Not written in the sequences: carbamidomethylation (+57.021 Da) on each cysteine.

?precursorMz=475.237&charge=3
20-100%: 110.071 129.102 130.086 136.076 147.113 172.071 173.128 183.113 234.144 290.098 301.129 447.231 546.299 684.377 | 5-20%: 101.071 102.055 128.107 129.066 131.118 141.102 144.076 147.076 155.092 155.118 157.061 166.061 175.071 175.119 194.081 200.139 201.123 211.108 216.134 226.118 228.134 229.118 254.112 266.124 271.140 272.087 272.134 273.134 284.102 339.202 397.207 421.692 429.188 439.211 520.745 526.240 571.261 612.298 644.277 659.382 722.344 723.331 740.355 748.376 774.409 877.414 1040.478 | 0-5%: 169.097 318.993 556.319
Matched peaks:
147.113 y1+
234.144 y2+
397.207 y3+
612.298 y6+
740.355 y7+
877.414 y8+
439.211 y8++
1040.478 y9+
520.745 y9++
228.134 b2+
129.102 y1-H2O+
130.086 y1-NH3+
216.134 y2-H2O+
722.344 y7-H2O+
723.331 y7-NH3+
211.108 b2-NH3+
200.139 a2+
271.140 int. NGV
429.188 int. YHQ
101.071 Imm-Q
110.071 Imm-H
136.076 Imm-Y
Leading candidate: LNGVYHQGGTYSK, 99%
Modified residues: none | Molecular formula: C63H94N18O20 | Explained intensity: 47% | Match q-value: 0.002 | Protein's organism: Mus musculus | Termini: one end was not made by the enzyme

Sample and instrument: The sample was sourced from Mus musculus. The study used heparin affinity proteomics to identify heparin-binding proteins in pancreas and plasma of normal mice and mice with caerulein-induced acute pancreatitis. This dataset covers the heparin-bound fraction of plasma from normal mice and mice with acute pancreatitis. Sample details: strain: CD1; material: plasma; extract: heparin-bound fraction; health: normal pancreas. The protease used was trypsin. Spectra from Q Exactive.